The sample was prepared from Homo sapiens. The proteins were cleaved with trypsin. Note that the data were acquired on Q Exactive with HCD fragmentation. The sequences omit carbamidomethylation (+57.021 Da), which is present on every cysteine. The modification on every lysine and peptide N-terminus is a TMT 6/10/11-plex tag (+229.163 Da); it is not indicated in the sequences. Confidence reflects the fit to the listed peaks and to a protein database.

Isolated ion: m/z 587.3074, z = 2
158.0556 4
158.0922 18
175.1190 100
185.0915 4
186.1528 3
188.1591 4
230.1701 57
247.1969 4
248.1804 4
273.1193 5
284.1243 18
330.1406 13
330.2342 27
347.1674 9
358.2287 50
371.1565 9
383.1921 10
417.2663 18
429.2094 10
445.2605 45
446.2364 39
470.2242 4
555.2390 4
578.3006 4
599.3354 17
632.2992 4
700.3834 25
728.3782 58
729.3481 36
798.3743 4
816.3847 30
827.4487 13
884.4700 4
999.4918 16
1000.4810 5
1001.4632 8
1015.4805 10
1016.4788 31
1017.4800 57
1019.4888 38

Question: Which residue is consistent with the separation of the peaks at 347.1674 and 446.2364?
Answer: The gap is 99.0690, which matches valine (V), residue mass 99.0684.

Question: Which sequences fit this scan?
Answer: QSPGEVGDR
Posterior probability: 99%

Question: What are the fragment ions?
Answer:
158.09 y1-NH3
175.12 y1
185.09 internal-SP
230.17 whole tag
273.12 y2-NH3
284.12 internal-PGE
330.14 y3-NH3
330.23 a1
347.17 y3
358.23 b1
371.16 internal-SPGE
383.19 internal-PGEV
417.27 a2
429.21 y4-NH3
445.26 b2
446.24 y4
555.24 internal-PGEVGD
578.30 precursor-H2O++
599.34 b4
632.30 y6
700.38 a5
728.38 b5
729.35 y7
798.37 y8-H2O
816.38 y8
827.45 b6
884.47 b7
999.49 b8